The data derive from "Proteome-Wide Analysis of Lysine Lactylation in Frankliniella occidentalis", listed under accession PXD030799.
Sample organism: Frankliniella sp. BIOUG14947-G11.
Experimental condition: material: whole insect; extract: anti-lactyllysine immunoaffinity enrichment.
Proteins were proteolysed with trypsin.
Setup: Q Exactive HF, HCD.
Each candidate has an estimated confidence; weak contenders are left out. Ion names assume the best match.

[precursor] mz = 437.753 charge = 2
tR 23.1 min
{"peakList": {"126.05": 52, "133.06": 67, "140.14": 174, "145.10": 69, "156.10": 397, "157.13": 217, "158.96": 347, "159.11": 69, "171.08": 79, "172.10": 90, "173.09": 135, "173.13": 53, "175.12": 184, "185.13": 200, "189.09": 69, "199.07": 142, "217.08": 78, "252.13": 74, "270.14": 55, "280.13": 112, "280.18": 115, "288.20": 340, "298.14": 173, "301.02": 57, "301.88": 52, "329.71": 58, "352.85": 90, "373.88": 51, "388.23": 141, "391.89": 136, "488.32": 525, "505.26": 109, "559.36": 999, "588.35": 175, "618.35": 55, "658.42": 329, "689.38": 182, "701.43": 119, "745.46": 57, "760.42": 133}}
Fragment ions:
175.12: y1 +R
288.20: y2 +L
488.32: y3 +K(+72.02)
559.36: y4 +A
280.18: y4++
658.42: y5 +V
329.71: y5++
745.46: y6 +S
217.08: b2 +ES
199.07: b2-H2O
298.14: b3-H2O
189.09: a2
Best candidate: ESVAK(+72.02)LR (0.90)
Modified residues: lactylation on K5 | Calculated monoisotopic mass: 873.4920 Da | Cleavages seen: 6 of 6 | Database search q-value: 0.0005 | Order taken from the database: none